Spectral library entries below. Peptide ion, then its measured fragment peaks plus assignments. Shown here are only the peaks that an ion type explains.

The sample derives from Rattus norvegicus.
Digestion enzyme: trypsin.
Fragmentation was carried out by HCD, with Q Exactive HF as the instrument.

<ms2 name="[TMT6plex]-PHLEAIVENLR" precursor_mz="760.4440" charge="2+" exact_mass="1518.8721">
<mz>110.072 175.119 230.171 389.225 402.246 464.284 513.282 577.369 706.412 777.451 814.485 890.538 943.521 1056.607</mz>
<intensity>252 448 999 105 136 183 164 121 171 137 155 110 167 142</intensity>
<ann>"Imm-H" "y1" "intact tag" "b5^2+" "y3" "b2" "y4-H2O" "b3" "b4" "b5" "y7" "b6" "y8" "y9"</ann>
</ms2>
Match confidence: 99%

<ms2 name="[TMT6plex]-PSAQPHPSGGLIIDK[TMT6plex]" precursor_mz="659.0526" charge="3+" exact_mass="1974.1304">
<mz>110.072 230.171 376.276 412.219 424.236 485.292 491.303 564.847 573.296 604.388 613.352 629.845 686.386 717.474 819.468 847.465 944.607 1031.630 1128.686</mz>
<intensity>286 653 727 171 353 162 313 230 173 539 999 248 159 332 223 550 175 159 436</intensity>
<ann>"Imm-H" "intact tag" "y1" "int. PSGGL" "b6^2+" "b3" "y2" "y9^2+" "b10^2+" "y3" "b4" "b11^2+" "b12^2+" "y4" "a6" "b6" "y7" "y8" "y9"</ann>
</ms2>
Match confidence: 99%

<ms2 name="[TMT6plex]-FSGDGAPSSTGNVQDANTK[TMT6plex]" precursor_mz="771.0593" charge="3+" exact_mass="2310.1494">
<mz>230.170 376.276 444.242 477.324 544.236 591.367 636.319 662.405 693.342 736.384 760.404 764.379 777.431 887.487 888.464 905.491 948.465 1004.566 1035.494 1136.550 1193.557 1307.613</mz>
<intensity>90 169 59 173 98 260 143 238 125 141 60 999 364 61 119 348 135 52 72 52 55 115</intensity>
<ann>"intact tag" "y1" "y6-H2O^2+" "y2" "int. PSSTGN" "y3" "b4" "y4" "b5" "a6" "y5-NH3" "b6" "y5" "y6-H2O" "y6-NH3" "y6" "b8" "y7" "b9" "b10" "b11" "b12"</ann>
</ms2>
Match confidence: 99%

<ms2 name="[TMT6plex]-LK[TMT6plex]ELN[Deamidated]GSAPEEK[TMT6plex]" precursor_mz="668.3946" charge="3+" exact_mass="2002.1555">
<mz>230.171 343.258 366.210 376.276 415.283 471.826 505.323 529.338 601.366 601.867 634.367 636.890 731.416 946.506 1061.546</mz>
<intensity>356 57 95 264 129 96 95 999 57 66 53 257 271 478 68</intensity>
<ann>"intact tag" "b1" "y4^2+" "y1" "b3^2+" "b4^2+" "y2" "b5^2+" "b7^2+" "b7^2+ 13C" "y3" "b8^2+" "y4" "y7" "y8"</ann>
</ms2>
Match confidence: 99%